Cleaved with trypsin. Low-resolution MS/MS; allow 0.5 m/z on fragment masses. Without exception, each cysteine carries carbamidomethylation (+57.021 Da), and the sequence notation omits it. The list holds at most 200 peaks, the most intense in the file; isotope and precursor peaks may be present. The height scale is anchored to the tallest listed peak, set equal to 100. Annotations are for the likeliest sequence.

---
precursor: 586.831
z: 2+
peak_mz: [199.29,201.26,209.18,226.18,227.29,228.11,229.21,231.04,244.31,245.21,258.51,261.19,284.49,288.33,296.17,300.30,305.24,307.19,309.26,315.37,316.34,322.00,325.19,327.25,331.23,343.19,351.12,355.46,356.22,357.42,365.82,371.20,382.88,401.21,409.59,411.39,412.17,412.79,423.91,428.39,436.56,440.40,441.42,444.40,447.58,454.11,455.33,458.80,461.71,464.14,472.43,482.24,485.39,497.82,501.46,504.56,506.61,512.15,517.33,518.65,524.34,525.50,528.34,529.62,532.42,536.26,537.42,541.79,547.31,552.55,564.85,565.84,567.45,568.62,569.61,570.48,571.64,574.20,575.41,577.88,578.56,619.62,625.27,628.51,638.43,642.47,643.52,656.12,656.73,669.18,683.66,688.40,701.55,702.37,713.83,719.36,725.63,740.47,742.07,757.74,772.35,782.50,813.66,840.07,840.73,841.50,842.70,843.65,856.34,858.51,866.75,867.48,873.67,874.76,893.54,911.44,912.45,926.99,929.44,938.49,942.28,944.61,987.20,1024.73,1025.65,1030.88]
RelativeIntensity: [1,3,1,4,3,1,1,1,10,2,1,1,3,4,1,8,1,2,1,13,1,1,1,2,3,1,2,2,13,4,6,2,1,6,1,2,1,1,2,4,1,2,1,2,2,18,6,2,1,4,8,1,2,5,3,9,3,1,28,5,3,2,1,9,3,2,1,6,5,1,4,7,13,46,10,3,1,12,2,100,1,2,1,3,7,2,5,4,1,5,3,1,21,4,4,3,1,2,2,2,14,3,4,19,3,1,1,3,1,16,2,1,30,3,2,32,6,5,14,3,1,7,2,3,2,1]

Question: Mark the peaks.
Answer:
y2 +PK 244.31
y3 +A 315.37
y5 +TT 517.33
y7 +IA 701.55
y8 +A 772.35
y9 +T 873.67
y10 +A 944.61
y11²⁺ +L 529.62
b3 +DLA 300.30
b4 +T 401.21
b5 +A 472.43
b9 858.51
b10 +A 929.44
b6-H2O 567.45
b7-H2O 638.43
b10-H2O 911.44
a2 201.26
p-H2O²⁺ 577.88
y7+i 702.37
y9+i 874.76
b10-H2O+i 912.45

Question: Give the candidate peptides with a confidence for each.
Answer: DLATAIATTAPK, firm, 99%

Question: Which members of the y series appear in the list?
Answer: y2, y3, y5, y7, y8, y9, y10 and y11.

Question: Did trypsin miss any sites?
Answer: It has none.

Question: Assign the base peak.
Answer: It is p-H2O²⁺ at m/z 577.88: the whole peptide after loss of water.

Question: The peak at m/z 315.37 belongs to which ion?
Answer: Assignment for m/z 315.37: y3, i.e. the last 3 residues (APK), charge 1+.